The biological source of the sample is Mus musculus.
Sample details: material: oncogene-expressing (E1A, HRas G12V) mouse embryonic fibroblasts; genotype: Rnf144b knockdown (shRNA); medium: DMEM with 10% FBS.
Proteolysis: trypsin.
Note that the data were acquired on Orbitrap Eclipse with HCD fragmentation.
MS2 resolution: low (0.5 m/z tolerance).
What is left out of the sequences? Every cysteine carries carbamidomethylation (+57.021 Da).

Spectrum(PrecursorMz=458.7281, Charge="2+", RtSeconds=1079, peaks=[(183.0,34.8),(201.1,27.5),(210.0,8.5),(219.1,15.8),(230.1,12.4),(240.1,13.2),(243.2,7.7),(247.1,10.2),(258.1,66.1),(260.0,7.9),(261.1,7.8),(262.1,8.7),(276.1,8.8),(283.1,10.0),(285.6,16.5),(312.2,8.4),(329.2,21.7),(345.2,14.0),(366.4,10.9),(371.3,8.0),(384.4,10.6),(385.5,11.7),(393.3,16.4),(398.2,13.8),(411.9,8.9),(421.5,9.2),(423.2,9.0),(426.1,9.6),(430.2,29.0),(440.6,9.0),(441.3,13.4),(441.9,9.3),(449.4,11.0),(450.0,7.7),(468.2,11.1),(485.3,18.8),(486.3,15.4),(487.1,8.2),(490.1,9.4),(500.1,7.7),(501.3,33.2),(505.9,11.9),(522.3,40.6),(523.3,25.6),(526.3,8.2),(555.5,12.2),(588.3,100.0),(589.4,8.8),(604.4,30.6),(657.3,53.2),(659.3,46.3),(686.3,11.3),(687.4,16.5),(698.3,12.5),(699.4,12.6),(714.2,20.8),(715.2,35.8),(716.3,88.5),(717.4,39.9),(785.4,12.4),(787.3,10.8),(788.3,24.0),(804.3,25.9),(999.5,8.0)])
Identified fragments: y6 (588.3); y8 (716.3); b3 (258.1); y7 (659.3); y8 M+1 (717.4); b2-18 (183.0); y5 (501.3); y4 (430.2); b2 (201.1); y3 or b4 (329.2); b5-18 (398.2); b3-18 (240.1); y8-18 (698.3); a3 (230.1); y9 (787.3); y6 M+1 (589.4)
Candidates, best first: {"(+42.01)-SAGASATGPR": 0.99}
Elemental formula: C36H61N13O15; Precursor mass error: +0.7 ppm; Share of listed intensity explained: 45%; Neutral mass: 915.442 Da; Residues whose order the peaks leave open: T7-R10